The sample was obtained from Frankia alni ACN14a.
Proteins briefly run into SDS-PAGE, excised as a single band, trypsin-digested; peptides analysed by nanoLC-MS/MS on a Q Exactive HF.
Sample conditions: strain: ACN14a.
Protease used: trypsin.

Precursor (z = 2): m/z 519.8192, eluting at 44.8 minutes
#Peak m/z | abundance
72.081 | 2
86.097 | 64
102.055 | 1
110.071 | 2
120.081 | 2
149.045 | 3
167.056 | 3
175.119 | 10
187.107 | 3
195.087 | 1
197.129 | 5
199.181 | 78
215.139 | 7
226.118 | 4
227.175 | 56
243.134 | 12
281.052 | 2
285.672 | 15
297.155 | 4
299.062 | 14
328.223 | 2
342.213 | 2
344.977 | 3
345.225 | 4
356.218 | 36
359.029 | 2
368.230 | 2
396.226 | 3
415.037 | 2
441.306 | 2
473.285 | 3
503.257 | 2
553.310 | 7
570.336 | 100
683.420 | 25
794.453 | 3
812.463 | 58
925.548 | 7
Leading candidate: LLEIPQAVR
P(correct): 0.99
Chemical formula: C47H83N13O13
Calculated monoisotopic mass: 1037.6233 Da
Intensity explained: 92%
Bond coverage: 7 of 8
From protein: Malate dehydrogenase (mdh, Q0RE66)
Species: Frankia alni
Observed mass: 1037.624 Da
Order not shown by the fragments: A7-V8
Assigned peaks: 72.08 is V immonium | 86.10 is L/I immonium | 102.06 is E immonium | 175.12 is y(1) | 199.18 is a(2) | 215.14 is LE-28 internal | 226.12 is PQ internal | 227.18 is b(2) | 243.13 is LE internal | 285.67 is y(5)^2+ | 297.16 is PQA internal | 328.22 is a(3) | 342.21 is y(6)^2+ | 345.23 is y(3) | 356.22 is b(3) | 396.23 is PQAV internal | 473.29 is y(4) | 553.31 is y(5)-17 | 570.34 is y(5) | 683.42 is y(6) | 794.45 is y(7)-18 | 812.46 is y(7) | 925.55 is y(8)